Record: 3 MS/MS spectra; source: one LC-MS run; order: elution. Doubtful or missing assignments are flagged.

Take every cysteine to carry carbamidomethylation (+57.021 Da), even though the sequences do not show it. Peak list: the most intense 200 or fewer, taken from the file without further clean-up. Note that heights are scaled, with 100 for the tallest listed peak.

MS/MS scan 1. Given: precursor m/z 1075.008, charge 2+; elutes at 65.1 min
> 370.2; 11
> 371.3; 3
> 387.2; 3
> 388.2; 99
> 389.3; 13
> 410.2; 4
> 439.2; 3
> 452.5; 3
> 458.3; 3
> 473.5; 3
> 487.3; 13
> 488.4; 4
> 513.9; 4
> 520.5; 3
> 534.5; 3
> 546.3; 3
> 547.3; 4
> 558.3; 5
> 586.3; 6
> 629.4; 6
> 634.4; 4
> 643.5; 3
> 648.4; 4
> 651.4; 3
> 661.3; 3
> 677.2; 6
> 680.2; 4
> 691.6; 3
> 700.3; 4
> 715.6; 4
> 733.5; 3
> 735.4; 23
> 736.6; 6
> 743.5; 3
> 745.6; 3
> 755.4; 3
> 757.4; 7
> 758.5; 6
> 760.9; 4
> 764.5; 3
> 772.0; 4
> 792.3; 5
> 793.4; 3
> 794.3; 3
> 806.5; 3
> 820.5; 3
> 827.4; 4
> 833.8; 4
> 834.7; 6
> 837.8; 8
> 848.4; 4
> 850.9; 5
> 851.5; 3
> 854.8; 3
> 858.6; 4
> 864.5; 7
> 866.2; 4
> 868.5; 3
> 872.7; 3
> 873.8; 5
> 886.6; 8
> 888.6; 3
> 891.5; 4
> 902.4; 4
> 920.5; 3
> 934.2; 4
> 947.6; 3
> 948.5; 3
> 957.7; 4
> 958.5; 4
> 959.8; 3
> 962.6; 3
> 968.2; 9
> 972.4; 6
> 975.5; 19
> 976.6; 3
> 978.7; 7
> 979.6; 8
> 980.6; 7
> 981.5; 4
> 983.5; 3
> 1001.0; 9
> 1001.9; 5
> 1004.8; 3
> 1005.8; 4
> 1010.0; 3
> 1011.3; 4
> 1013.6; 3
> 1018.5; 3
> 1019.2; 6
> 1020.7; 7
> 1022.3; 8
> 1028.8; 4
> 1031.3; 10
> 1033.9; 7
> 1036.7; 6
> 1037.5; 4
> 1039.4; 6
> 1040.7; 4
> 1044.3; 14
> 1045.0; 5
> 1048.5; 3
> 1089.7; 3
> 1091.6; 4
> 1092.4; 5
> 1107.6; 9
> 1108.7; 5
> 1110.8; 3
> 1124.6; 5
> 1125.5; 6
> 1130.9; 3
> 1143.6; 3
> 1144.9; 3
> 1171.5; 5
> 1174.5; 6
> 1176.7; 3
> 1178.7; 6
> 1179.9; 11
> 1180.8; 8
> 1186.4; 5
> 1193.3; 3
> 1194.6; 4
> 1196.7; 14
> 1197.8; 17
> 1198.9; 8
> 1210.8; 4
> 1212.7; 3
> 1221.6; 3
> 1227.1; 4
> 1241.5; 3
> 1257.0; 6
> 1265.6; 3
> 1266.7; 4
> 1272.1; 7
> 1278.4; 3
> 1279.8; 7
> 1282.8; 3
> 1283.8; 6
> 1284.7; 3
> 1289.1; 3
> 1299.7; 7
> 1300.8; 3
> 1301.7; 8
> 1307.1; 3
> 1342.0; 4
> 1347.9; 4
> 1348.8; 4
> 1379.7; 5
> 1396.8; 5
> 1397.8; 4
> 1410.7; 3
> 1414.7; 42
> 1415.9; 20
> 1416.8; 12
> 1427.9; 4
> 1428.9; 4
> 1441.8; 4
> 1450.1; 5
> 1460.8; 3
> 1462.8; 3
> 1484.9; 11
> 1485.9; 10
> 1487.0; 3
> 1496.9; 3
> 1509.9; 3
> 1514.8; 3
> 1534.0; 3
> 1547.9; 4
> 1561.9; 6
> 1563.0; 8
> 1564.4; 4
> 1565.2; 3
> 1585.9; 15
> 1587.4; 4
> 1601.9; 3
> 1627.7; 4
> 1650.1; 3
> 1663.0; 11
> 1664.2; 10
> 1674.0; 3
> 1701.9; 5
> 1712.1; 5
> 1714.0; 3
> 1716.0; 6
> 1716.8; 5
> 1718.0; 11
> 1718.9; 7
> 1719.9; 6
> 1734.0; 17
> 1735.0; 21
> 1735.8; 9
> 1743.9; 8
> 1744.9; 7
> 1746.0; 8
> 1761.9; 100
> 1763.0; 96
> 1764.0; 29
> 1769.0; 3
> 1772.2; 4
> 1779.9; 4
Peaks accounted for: no ion series assigned
Best candidate: no peptide assigned

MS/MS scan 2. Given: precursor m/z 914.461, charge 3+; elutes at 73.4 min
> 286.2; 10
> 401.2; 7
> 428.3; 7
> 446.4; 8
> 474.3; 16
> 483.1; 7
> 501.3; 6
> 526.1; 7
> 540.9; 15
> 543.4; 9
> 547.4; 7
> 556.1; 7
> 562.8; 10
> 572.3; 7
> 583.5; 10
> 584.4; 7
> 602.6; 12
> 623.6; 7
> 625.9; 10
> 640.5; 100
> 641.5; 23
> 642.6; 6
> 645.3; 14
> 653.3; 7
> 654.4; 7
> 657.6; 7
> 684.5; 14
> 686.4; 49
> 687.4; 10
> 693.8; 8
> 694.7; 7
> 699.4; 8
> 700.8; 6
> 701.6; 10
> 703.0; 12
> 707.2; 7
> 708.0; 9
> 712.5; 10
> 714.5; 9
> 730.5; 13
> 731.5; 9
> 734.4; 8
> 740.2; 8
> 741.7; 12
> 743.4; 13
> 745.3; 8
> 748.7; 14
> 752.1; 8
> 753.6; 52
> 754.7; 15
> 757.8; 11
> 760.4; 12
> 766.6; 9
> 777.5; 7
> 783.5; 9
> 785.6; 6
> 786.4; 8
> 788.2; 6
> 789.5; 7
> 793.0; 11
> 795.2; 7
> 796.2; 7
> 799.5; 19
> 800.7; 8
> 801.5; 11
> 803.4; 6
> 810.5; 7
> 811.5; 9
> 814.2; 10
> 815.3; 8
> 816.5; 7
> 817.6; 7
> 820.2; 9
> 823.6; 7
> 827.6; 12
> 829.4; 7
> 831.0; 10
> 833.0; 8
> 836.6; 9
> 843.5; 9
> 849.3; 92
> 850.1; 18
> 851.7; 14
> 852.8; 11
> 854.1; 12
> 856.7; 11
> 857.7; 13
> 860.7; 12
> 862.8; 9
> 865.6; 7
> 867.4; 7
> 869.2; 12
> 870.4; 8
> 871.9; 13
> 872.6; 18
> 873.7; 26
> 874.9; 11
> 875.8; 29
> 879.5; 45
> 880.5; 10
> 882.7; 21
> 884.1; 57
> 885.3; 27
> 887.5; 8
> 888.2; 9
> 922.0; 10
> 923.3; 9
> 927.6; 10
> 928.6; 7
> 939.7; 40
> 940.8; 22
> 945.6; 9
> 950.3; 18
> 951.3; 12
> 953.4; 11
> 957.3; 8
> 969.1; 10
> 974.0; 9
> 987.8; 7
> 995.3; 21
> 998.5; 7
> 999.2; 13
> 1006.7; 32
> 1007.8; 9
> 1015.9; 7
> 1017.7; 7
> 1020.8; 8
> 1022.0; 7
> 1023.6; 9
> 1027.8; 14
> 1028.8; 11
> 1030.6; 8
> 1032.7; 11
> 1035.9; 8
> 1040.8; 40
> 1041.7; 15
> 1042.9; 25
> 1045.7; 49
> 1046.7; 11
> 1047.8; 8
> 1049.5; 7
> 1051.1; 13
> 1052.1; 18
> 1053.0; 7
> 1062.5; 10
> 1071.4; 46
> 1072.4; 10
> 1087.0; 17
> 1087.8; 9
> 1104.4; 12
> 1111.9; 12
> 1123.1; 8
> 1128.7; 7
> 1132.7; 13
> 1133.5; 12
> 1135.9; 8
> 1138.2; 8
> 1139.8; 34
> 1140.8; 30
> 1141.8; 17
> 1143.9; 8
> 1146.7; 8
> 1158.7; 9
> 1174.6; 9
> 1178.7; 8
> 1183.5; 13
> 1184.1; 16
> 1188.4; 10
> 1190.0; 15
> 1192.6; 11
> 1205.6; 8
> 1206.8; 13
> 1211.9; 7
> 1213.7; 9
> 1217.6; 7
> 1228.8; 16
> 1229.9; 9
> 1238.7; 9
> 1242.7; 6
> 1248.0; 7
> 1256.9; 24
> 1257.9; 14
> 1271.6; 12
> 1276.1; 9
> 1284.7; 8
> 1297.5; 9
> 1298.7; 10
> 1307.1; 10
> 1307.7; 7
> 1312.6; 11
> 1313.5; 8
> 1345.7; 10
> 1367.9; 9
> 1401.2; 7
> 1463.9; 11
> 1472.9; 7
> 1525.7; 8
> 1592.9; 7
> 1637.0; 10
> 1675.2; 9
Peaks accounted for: no ion series assigned
Best candidate: no reliable match

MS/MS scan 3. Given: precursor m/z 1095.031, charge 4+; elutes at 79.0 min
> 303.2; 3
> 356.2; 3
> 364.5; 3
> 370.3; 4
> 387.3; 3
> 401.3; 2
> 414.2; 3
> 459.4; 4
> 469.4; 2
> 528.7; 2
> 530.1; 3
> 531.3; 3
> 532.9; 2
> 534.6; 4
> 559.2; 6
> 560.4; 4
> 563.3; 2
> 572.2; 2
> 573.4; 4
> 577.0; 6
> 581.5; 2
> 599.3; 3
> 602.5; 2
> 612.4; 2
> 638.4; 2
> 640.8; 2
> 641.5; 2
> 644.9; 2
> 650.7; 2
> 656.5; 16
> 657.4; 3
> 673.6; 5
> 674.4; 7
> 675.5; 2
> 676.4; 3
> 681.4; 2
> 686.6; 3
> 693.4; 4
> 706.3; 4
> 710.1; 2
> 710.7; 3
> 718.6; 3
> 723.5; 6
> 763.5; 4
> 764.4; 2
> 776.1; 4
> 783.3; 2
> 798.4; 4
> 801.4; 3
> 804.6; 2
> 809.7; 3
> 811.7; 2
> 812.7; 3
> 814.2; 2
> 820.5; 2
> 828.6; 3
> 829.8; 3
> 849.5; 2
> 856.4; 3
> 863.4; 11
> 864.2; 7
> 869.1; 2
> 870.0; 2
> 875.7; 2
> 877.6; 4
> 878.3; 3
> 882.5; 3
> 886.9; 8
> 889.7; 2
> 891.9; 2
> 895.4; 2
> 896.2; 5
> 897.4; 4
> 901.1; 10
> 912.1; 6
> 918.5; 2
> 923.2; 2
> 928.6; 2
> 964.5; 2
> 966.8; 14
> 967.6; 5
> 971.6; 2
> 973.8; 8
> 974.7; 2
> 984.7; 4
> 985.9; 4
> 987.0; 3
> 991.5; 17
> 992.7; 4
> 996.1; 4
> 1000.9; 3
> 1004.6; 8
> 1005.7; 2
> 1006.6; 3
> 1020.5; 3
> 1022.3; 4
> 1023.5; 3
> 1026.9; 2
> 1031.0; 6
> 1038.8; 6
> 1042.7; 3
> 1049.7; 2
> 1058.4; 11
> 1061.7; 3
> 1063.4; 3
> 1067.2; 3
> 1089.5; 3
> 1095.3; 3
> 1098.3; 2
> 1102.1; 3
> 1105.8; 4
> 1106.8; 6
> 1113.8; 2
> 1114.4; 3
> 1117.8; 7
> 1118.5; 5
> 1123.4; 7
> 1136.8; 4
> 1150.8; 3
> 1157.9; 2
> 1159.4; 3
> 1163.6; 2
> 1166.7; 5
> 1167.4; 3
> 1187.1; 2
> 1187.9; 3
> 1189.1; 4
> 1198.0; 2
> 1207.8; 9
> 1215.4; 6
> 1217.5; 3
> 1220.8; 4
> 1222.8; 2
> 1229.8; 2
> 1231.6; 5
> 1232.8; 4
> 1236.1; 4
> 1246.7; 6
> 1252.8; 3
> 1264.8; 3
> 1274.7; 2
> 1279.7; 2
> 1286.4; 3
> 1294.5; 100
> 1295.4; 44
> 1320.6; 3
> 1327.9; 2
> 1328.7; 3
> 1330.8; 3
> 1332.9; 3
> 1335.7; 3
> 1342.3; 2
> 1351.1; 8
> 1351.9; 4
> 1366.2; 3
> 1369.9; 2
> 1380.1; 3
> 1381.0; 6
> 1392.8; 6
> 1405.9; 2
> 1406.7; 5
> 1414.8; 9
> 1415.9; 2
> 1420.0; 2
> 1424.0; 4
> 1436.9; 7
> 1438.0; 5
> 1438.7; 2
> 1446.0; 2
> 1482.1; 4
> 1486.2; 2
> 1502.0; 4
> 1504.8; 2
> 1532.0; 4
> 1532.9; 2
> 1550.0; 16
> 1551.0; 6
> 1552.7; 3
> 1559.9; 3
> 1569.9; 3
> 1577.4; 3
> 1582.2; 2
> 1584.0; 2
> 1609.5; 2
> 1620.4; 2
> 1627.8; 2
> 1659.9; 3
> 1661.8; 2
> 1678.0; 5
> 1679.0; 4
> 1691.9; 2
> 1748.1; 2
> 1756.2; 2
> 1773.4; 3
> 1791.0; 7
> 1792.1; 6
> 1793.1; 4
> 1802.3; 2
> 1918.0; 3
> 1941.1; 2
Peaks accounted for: b4 459.4, b6-H2O 656.5, b6-H2O isotope 657.4, b8 828.6, y23+++ 863.4, y24+++ 901.1, y16++ 966.8, b9 991.5, b9 isotope 992.7, b21-H2O++ 1058.4, b10 1106.8, b11 1207.8, b12 1264.8, y23++ 1294.5, y24++ 1351.1, y25++ 1414.8, b14 1436.9, b14 isotope 1438.0, b15 1550.0, b15 isotope 1551.0, b16 1678.0, b16 isotope 1679.0, y14 1748.1, b17 1791.0, b17 isotope 1792.1
Best candidate: TPFITNPGYDTGN[Deamidated]GIQLPGTSGQQPSLGQQMIFEEHGFRR
Posterior probability: 0.60

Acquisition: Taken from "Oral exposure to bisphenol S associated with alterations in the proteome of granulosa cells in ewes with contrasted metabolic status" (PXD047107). This sample is of Ovis aries origin. Conditions of this sample: strain: Ile-de-France; material: granulosa cells from preovulatory follicles; fraction: gel band 1. Peptides were produced with trypsin as the protease. Acquisition was done on LTQ Orbitrap Velos. The fragment scans are low resolution (about ±0.5 m/z).